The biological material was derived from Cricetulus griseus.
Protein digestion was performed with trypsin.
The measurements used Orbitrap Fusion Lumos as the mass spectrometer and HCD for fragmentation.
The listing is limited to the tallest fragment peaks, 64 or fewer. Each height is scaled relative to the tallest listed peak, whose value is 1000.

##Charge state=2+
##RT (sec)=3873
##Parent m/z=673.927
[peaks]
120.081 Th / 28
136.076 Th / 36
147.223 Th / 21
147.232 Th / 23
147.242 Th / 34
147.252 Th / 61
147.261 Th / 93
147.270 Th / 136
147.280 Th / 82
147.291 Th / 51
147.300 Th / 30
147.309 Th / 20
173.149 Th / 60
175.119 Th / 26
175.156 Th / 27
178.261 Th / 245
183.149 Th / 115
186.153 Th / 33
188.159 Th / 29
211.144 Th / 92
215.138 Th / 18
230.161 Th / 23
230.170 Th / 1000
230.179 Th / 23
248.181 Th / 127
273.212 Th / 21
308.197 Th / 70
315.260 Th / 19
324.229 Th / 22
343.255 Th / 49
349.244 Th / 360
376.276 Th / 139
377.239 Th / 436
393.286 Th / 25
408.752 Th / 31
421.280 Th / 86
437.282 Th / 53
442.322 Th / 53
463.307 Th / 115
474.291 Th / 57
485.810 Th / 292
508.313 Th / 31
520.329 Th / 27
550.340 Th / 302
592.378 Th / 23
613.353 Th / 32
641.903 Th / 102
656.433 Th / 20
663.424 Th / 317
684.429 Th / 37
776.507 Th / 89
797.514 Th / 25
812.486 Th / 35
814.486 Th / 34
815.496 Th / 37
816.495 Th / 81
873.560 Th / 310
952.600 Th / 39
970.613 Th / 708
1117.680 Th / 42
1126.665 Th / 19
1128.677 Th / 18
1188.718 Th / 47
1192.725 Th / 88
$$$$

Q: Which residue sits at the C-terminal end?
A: Lysine, i.e. K.

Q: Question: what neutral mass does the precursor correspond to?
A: Taking the proton mass 1.00728 off the m/z and then multiplying by 2 gives 1345.839 Da.

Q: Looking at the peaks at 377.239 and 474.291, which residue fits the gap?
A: The step is 97.052; proline (P) has residue mass 97.053 and matches it.

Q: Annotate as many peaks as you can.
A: 376.28 is y1; 463.31 is y2; 550.34 is y3; 663.42 is y4; 776.51 is y5; 873.56 is y6; 437.28 is y6^2; 970.61 is y7; 485.81 is y7^2; 377.24 is b1; 474.29 is b2; 684.43 is b4; 797.51 is b5; 952.60 is y7-H2O; 349.24 is a1; 656.43 is a4; 183.15 is int. PI-CO; 211.14 is int. PI; 308.20 is int. PPI; 324.23 is int. PIL; 421.28 is int. PPIL; 508.31 is int. PPILS; 120.08 is imm(F); 230.17 is tag ion

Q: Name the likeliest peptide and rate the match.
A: (tmt)-FPPILSSK(tmt) - almost certain, 99%

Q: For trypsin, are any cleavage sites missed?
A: None were missed.

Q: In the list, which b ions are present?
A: b1, b2, b4 and b5.